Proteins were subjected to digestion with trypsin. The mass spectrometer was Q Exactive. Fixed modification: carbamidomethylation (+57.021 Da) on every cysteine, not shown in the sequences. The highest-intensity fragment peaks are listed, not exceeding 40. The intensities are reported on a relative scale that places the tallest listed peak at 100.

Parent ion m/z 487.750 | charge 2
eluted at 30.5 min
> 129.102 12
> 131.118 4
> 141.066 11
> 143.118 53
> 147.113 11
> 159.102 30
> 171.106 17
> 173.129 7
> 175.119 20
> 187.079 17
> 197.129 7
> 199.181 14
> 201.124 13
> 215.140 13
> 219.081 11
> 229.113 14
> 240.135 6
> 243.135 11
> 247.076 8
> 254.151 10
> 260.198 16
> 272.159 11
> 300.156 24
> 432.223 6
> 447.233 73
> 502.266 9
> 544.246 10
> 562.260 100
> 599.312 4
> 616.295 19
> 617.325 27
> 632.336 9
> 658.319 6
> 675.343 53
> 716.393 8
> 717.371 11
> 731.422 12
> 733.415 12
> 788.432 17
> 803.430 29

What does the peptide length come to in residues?
The peptide has 9 residues.

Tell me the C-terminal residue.
Arginine (R)

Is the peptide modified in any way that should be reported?
Negative.

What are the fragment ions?
562.260  y5
447.233  y4
675.343  y6
300.156  b3
175.119  y1
788.432  y7
272.159  a3
544.246  y5-H2O
658.319  y6-NH3

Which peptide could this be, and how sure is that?
1. ADLLDGTNR - very high

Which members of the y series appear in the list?
y1, y4, y5, y6 and y7.

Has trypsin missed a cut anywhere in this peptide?
No, none.

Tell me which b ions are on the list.
b3.